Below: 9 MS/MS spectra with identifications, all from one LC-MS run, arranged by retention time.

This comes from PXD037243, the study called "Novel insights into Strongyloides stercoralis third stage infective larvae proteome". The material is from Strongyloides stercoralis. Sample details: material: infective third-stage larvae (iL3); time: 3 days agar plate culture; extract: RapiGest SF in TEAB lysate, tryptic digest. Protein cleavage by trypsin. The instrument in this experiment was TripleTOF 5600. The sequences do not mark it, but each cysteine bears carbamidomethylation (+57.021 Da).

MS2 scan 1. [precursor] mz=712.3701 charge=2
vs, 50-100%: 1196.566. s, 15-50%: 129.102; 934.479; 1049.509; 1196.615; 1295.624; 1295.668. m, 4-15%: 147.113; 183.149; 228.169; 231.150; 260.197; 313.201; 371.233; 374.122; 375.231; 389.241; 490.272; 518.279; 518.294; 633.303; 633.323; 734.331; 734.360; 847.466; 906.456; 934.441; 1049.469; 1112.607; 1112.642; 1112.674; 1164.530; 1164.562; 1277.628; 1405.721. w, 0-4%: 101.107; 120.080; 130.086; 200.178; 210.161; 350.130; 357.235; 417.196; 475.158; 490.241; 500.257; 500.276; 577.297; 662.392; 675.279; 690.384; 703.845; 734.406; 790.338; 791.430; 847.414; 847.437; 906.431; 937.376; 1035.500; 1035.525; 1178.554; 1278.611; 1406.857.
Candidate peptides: {"KVFDSLTDEELK": "high, 99%"}
Ions assigned: 147.113: y(1); 260.197: y(2); 389.241: y(3); 518.279: y(4); 633.303: y(5); 734.360: y(6); 847.437: y(7); 934.479: y(8); 1049.509: y(9); 1196.566: y(10); 1295.624: y(11); 228.169: b(2); 490.272: b(4); 577.297: b(5); 690.384: b(6); 791.430: b(7); 906.456: b(8); 1035.500: b(9); 1164.530: b(10); 1277.628: b(11); 129.102: y(1)-H2O; 130.086: y(1)-NH3; 371.233: y(3)-H2O; 500.276: y(4)-H2O; 1178.554: y(10)-H2O; 1278.611: y(11)-NH3; 210.161: b(2)-H2O; 357.235: b(3)-H2O; 101.107: a(1); 200.178: a(2); 662.392: a(6); 703.845: p-NH3^2; 374.122: DEE internal; 417.196: DSLT internal; 120.080: immonium F

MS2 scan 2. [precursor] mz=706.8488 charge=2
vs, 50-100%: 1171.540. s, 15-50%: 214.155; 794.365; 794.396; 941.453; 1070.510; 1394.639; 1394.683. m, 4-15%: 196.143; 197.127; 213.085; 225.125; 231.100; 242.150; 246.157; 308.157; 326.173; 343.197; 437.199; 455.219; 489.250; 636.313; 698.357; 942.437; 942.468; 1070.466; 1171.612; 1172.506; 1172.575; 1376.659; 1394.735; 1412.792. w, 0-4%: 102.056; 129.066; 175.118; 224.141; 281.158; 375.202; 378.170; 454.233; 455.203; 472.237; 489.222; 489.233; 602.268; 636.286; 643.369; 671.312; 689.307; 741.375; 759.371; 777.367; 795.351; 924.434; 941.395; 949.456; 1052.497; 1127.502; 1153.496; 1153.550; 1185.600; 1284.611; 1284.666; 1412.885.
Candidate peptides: {"QITEFSAFNEAR": "high, 99%"}
Ions assigned: 175.118: y(1); 246.157: y(2); 375.202: y(3); 489.250: y(4); 636.313: y(5); 794.365: y(7); 941.453: y(8); 1070.510: y(9); 1171.540: y(10); 1284.611: y(11); 242.150: b(2); 343.197: b(3); 472.237: b(4); 777.367: b(7); 924.434: b(8); 1052.497: y(9)-H2O; 1153.550: y(10)-H2O; 224.141: b(2)-H2O; 225.125: b(2)-NH3; 326.173: b(3)-NH3; 454.233: b(4)-H2O; 455.219: b(4)-NH3; 689.307: b(6)-NH3; 759.371: b(7)-H2O; 214.155: a(2); 231.100: TE internal; 102.056: immonium E

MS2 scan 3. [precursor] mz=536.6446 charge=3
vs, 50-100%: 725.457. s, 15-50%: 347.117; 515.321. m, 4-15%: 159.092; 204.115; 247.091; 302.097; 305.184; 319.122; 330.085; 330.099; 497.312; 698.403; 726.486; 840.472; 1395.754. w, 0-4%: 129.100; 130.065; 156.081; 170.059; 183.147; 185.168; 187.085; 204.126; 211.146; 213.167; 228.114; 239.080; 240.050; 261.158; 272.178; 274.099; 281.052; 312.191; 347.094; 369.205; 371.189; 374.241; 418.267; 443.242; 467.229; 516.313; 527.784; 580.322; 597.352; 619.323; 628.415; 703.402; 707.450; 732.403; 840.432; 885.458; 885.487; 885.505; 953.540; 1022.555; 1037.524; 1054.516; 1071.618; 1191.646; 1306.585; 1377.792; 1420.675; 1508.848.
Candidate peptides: {"VLSVQQIHTLDIGGK": "fairly high, 90%"}
Ions assigned: 261.158: y(3); 374.241: y(4); 703.402: y(7); 840.472: y(8); 953.540: y(9); 1395.754: y(13); 1508.848: y(14); 1191.646: y(11)-H2O; 185.168: a(2)

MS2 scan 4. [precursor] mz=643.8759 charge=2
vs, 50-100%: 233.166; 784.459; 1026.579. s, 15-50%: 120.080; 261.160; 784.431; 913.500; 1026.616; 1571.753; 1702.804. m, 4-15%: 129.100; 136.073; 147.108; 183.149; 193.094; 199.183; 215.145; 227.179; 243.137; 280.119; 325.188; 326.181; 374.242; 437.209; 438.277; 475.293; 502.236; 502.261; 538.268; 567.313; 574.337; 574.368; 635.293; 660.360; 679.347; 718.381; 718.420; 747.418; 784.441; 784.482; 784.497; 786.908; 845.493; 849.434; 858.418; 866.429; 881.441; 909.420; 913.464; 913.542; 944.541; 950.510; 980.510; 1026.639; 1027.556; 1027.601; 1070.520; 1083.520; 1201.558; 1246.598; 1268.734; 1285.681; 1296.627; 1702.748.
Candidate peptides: {"FILEPINLEAK": "fairly high, 90%"}
Ions assigned: 784.459: y(7); 913.500: y(8); 1026.579: y(9); 261.160: b(2); 374.242: b(3); 233.166: a(2); 325.188: PIN internal; 567.313: PINLE internal; 120.080: immonium F

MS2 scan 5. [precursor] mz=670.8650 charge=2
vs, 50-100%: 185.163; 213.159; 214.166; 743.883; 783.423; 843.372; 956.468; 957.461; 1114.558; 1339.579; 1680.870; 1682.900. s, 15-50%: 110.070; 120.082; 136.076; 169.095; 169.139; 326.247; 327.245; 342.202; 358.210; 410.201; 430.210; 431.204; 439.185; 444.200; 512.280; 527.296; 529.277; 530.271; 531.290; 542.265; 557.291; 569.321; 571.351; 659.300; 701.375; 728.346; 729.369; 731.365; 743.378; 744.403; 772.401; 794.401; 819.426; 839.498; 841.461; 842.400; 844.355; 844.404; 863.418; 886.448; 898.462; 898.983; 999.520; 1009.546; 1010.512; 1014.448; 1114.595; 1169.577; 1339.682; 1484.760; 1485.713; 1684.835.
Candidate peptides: {"LIDLNWIDPNK": "fairly high, 90%"}
Ions assigned: 358.210: y(3); 772.401: y(6); 886.448: y(7); 999.520: y(8); 1114.558: y(9); 342.202: b(3); 569.321: b(5)

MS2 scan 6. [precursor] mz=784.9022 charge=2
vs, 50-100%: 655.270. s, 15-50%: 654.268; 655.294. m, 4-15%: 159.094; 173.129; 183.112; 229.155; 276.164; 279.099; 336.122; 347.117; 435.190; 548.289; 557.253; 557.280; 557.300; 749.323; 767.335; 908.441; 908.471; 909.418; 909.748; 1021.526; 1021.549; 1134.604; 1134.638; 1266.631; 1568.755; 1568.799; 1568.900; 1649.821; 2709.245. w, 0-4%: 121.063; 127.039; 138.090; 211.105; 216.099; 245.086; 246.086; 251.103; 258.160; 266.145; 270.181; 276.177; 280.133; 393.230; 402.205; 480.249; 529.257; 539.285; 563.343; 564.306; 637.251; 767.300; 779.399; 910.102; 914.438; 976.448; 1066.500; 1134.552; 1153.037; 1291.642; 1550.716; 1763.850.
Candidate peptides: {"DYGVLIESEGIAFR": "fairly high, 90%"}
Ions assigned: 393.230: y(3); 779.399: y(7); 908.441: y(8); 1021.526: y(9); 1134.604: y(10); 279.099: b(2); 336.122: b(3); 435.190: b(4); 251.103: a(2); 1568.799: p

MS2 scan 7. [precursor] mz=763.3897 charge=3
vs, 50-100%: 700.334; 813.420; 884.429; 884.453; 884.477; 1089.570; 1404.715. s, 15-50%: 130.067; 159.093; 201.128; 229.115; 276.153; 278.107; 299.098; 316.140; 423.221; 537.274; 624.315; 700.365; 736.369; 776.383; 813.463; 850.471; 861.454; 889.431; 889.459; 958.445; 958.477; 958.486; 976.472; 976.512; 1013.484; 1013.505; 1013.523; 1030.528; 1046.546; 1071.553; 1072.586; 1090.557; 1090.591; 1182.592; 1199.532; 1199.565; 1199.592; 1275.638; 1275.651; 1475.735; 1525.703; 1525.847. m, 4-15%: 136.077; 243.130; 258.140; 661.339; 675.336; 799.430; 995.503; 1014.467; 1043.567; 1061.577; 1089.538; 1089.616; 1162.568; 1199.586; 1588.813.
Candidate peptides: {"LDAPNHQLSLWEALYNFEK": "high, 99%"}
Ions assigned: 276.153: y(2); 423.221: y(3); 537.274: y(4); 700.334: y(5); 813.420: y(6); 884.453: y(7); 1013.484: y(8); 1199.565: y(9); 1030.528: y(17)^2; 229.115: b(2); 776.383: b(7); 889.459: b(8); 976.472: b(9); 1089.570: b(10); 1275.651: b(11); 1404.715: b(12); 1475.735: b(13); 1588.813: b(14); 258.140: y(2)-H2O; 130.067: y(2)-NH3^2; 316.140: b(6)-NH3^2; 958.477: b(9)-H2O; 1071.553: b(10)-H2O; 861.454: a(8); 1061.577: a(10); 136.077: immonium Y; 159.093: immonium W

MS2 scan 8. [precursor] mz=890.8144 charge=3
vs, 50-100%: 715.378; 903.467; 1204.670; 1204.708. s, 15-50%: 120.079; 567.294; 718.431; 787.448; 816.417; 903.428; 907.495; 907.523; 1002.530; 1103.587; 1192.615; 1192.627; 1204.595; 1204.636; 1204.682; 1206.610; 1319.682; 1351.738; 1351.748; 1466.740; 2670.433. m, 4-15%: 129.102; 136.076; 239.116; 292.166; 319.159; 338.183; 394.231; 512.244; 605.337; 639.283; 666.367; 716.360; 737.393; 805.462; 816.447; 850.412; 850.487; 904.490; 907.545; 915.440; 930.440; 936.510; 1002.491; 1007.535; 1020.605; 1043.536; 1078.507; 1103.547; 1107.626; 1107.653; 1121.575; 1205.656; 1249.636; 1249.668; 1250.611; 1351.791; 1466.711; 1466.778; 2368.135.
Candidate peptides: {"IYKPGQGNNAYIFPSIGLAVCLFK": "fairly high, 90%"}
Ions assigned: 567.294: y(4); 666.367: y(5); 737.393: y(6); 850.487: y(7); 907.495: y(8); 1020.605: y(9); 1107.626: y(10); 1204.670: y(11); 1351.748: y(12); 1043.536: b(10); 1206.610: b(11); 1319.682: b(12); 1466.740: b(13); 129.102: y(1)-H2O; 2670.433: p; 120.079: immonium F; 136.076: immonium Y

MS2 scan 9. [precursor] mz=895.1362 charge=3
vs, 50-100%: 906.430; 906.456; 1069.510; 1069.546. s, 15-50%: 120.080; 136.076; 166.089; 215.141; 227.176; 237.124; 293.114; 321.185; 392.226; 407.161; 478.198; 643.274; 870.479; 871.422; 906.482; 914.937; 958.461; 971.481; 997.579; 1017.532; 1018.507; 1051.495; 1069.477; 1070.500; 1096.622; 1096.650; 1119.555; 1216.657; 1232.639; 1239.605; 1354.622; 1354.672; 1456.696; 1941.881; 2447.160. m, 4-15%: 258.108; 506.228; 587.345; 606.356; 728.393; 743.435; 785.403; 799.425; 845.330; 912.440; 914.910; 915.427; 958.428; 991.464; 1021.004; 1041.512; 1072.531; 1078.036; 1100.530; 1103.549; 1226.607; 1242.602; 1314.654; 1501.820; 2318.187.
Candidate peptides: {"LIVWSEAAFQALDGIYGNETLASSK": "fairly high, 90%"}
Ions assigned: 606.356: y(6); 906.456: y(9); 1069.510: y(10); 1239.605: y(12); 1354.672: y(13); 227.176: b(2); 728.393: b(6); 799.425: b(7); 870.479: b(8); 1017.532: b(9); 1216.657: b(11); 1051.495: y(10)-H2O; 120.080: immonium F; 136.076: immonium Y